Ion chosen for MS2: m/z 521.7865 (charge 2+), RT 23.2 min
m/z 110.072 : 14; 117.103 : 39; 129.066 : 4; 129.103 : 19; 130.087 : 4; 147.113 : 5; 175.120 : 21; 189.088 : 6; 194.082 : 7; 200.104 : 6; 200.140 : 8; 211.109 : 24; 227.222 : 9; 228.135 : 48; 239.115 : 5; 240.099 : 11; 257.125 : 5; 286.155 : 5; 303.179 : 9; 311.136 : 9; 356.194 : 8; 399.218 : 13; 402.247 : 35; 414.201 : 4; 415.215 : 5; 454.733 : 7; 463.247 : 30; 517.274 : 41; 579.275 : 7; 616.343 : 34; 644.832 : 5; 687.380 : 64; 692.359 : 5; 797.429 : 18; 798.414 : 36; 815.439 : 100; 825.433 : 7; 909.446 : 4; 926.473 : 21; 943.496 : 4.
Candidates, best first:
#1 VQQAVDVQR (99%)
PTMs: none
Chemical formula: C43H75N15O15
Error: +1.7 ppm
Share of listed intensity explained: 76%
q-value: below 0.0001
Measured neutral mass: 1041.558 Da
Residues the ladder does not order: none
Peak labels:
175.120	y1
303.179	y2
402.247	y3
517.274	y4
616.343	y5
687.380	y6
815.439	y7
943.496	y8
228.135	b2
356.194	b3
286.155	y2-NH3
797.429	y7-H2O
798.414	y7-NH3
399.218	y7-H2O²⁺
926.473	y8-NH3
463.247	y8-H2O²⁺
211.109	b2-NH3
200.140	a2
200.104	int. QA
257.125	int. QQ
414.201	int. QAVD

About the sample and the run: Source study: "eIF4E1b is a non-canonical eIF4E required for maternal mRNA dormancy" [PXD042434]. The sample is from Danio rerio. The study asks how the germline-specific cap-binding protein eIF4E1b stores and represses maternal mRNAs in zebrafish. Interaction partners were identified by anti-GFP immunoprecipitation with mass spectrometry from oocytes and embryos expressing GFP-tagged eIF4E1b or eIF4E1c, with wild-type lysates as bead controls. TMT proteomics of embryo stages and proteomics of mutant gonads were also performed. The sample was digested using trypsin. For these spectra the fragmentation method was HCD.